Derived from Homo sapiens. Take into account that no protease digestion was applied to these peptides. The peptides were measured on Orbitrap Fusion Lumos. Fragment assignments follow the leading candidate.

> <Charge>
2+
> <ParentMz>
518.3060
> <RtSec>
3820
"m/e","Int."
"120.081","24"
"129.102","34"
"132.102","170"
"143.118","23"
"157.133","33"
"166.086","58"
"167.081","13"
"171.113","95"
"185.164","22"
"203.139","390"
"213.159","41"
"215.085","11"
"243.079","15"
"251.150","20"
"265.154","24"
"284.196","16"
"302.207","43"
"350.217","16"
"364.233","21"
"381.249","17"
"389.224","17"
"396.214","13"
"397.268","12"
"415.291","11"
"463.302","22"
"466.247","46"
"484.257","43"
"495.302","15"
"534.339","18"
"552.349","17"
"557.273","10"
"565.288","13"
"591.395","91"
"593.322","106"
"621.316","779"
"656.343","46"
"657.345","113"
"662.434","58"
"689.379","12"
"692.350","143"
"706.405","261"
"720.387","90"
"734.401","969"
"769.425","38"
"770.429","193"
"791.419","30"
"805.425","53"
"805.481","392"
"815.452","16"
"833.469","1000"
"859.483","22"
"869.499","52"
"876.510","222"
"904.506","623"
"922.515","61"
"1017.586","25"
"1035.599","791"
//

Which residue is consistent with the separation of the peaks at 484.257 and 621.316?
gap=137.059; residue=histidine (H); residue mass=137.059

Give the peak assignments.
132.10,y1
203.14,y2
302.21,y3
415.29,y4
552.35,y5
397.27,y7 2+
243.08,b2
484.26,b4
621.32,b5
734.40,b6
833.47,b7
904.51,b8
284.20,y3-H2O
466.25,b4-H2O
815.45,b7-H2O
215.09,a2
593.32,a5
706.41,a6
876.51,a8
1035.60,precursor
143.12,VA-CO internal
171.11,VA internal
185.16,IV-CO internal
213.16,IV internal
251.15,LH internal
350.22,HIV internal
364.23,LHI internal
463.30,LHIV internal

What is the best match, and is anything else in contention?
(pyro)-QMKLHIVAL
Confidence: almost certain, 99%
Alternative assignments: none close

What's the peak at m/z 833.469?
The annotation at m/z 833.469 is b7, which stands for the first 7 residues (QMKLHIV), charge 1+.

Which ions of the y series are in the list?
y1, y2, y3, y4, y5 and y7.

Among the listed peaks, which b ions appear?
b2, b4, b5, b6, b7 and b8.